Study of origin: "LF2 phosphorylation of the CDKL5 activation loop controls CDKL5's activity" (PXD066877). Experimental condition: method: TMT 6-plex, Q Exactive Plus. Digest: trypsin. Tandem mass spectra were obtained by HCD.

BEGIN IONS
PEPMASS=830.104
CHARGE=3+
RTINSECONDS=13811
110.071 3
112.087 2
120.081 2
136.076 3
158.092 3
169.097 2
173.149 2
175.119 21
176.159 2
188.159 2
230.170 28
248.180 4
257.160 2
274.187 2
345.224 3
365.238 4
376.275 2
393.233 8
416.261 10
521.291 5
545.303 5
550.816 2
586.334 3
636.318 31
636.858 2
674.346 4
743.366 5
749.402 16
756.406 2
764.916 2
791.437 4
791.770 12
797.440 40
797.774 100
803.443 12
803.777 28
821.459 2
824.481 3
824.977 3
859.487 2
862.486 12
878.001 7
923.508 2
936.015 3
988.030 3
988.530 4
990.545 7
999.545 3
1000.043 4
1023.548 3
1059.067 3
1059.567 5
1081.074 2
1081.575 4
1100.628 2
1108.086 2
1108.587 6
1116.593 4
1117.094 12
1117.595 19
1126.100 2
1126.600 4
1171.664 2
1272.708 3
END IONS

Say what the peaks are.
* 175.119 = y1
* 274.187 = y2
* 345.224 = y3
* 416.261 = y4
* 545.303 = y5
* 674.346 = y6
* 393.233 = b1
* 521.291 = b2
* 636.318 = b3
* 749.402 = b4
* 862.486 = b5
* 990.545 = b6
* 824.481 = b10 2+
* 158.092 = y1-NH3
* 257.160 = y2-NH3
* 743.366 = y7-H3PO4
* 1100.628 = y8-H3PO4
* 550.816 = y8-H3PO4 2+
* 1171.664 = y9-H3PO4
* 586.334 = y9-H3PO4 2+
* 1272.708 = y10-H3PO4
* 636.858 = y10-H3PO4 2+
* 764.916 = y12-H3PO4 2+
* 821.459 = y13-H3PO4 2+
* 878.001 = y14-H3PO4 2+
* 999.545 = y16-H3PO4 2+
* 923.508 = b12-H3PO4 2+
* 988.030 = b13-H3PO4 2+
* 1023.548 = b14-H3PO4 2+
* 1059.067 = b15-H3PO4 2+
* 365.238 = a1
* 797.440 = precursor-H3PO4 3+
* 112.087 = immonium R-NH3
* 136.076 = immonium Y
* 230.170 = whole tag
* 797.774 = precursor-H3PO4 3+ 13C
* 824.977 = b10 2+ 13C
* 988.530 = b13-H3PO4 2+ 13C
* 1000.043 = y16-H3PO4 2+ 13C
* 1059.567 = b15-H3PO4 2+ 13C

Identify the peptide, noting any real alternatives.
[TMT6plex]-YQDLLQQTAK[TMT6plex]S[Phospho]EEAAVR
Assignment confidence: high, 99%

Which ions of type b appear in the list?
b1, b2, b3, b4, b5, b6 and b10.

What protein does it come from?
Flagellar protofilament ribbon protein (RIB43a, Q9M6B0), residues 180 to 196; number of other genes with the same peptide: 1.